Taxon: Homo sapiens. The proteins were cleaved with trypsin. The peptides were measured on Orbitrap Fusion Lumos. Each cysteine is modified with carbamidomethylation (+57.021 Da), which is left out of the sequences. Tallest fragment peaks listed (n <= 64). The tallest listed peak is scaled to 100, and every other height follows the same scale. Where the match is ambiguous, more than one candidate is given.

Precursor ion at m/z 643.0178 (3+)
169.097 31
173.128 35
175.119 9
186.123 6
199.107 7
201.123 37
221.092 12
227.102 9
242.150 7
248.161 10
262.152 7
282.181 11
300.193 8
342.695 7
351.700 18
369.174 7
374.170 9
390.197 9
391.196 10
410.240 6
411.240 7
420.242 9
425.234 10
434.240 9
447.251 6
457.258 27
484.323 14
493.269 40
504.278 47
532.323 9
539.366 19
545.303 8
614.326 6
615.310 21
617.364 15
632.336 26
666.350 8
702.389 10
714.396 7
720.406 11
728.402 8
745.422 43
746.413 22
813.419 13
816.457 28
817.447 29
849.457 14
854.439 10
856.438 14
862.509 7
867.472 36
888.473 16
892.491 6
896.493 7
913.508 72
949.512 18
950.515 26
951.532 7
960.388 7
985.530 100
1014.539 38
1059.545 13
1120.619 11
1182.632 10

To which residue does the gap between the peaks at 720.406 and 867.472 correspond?
Peak-to-peak difference 147.066; matches phenylalanine (F), residue mass 147.068.

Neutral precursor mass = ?
1926.032 Da, which is the difference m/z − 1.00728 multiplied by 3.

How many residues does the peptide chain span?
It has 18 residues.

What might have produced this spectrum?
PALLHSTFFPALQGAQTK [almost certain, 99%]

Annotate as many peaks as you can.
169.10: b2+
242.15: int(LQ)
248.16: y2+
282.18: b3+
351.70: b7-H2O++
410.24: int(PALQ)
425.23: b8-H2O++
434.24: b8++
447.25: y4+
457.26: y9++
504.28: y5+
532.32: b5+
614.33: y6-H2O+
615.31: y6-NH3+
632.34: y6+
702.39: b7-H2O+
720.41: b7+
745.42: y7+
816.46: y8+
849.46: b8-H2O+
867.47: b8+
913.51: y9+
1014.54: b9+
1182.63: b11+